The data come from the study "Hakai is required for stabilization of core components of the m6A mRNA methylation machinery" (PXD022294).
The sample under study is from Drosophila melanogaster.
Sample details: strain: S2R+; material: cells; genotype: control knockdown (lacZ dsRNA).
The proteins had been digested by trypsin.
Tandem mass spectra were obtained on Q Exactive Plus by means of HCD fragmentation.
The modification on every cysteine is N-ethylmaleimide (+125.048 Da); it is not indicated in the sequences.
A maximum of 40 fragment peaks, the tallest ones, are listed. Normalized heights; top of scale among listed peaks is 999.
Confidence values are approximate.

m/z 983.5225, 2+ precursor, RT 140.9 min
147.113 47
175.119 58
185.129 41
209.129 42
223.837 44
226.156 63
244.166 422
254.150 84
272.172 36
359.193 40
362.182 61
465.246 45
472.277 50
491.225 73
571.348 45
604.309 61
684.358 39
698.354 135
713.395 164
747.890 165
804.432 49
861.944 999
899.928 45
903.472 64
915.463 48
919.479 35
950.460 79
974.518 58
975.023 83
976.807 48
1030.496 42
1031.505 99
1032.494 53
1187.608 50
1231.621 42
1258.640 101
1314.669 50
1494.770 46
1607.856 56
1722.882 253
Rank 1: ALERFEGVEGVAHVIDPK, 99%
Molecular formula: C88H140N24O27 | Monoisotopic mass: 1965.0320 Da | Mass error: -0.8 ppm | Matched intensity: 68% | Backbone bonds with an ion: 8 of 17 | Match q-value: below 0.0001 | Protein: Dynein heavy chain, cytoplasmic (Dhc64C, P37276) | Taxon: Drosophila melanogaster | Observed mass: 1965.030 Da
Peaks accounted for: {"861.944": "b16++", "244.166": "y2", "1722.882": "b16", "747.890": "b14++", "698.354": "b13++", "1258.640": "b12", "975.023": "prec-H2O++ iso1", "226.156": "y2-H2O", "974.518": "prec-H2O++", "1607.856": "b15", "472.277": "y4", "1187.608": "b11", "804.432": "b15++", "147.113": "y1", "1494.770": "b14", "571.348": "y5", "465.246": "int(HVID)", "185.129": "b2", "359.193": "y3"}